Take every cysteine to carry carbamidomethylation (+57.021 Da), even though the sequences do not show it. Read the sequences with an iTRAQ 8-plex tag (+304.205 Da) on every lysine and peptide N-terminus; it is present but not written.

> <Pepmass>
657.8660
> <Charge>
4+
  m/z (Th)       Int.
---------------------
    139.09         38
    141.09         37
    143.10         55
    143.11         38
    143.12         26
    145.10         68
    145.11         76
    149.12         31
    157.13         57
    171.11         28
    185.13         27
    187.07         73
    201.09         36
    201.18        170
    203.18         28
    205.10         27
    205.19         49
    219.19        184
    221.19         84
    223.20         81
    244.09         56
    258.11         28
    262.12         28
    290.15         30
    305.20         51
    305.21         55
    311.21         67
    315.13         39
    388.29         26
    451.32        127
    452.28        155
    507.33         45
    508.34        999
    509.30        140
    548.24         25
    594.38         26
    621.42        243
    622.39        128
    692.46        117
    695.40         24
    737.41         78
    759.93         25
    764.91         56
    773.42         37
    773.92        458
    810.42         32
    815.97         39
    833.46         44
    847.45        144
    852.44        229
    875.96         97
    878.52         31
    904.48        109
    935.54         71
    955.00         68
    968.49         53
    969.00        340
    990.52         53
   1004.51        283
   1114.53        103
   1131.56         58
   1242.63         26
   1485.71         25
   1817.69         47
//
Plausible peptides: {"FGIDDFDKFGGEALGK": "99%"}
Error: -0.5 ppm | Bonds covered: 14 of 15 | Measured neutral mass: 2627.435 Da | Order taken from the database: F6-D7
Explained peaks:
ion	m/z
int GI-CO	143.12
int AL-CO	157.13
int GI	171.11
int AL	185.13
int GE	187.07
int EA	201.09
int FG	205.10
int GGE	244.09
int GEA	258.11
int FGG	262.12
intact tag	305.21
y3++	311.21
int GGEA	315.13
y1	451.32
b1	452.28
y2	508.34
b2	509.30
y3	621.42
b3	622.39
y4	692.46
int FDK	695.40
b4	737.41
b8-H2O++	764.91
b8++	773.92
int DFDK	810.42
b9++	847.45
b5	852.44
b10++	875.96
y6	878.52
b11++	904.48
y7	935.54
b12++	969.00
b13++	1004.51
b7	1114.53

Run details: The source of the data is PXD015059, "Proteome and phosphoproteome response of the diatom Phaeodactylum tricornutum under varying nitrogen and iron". Sample source (organism): Phaeodactylum tricornutum. Conditions of this sample: material: cells; fraction: fraction 2. Spectrometer: LTQ Orbitrap Velos.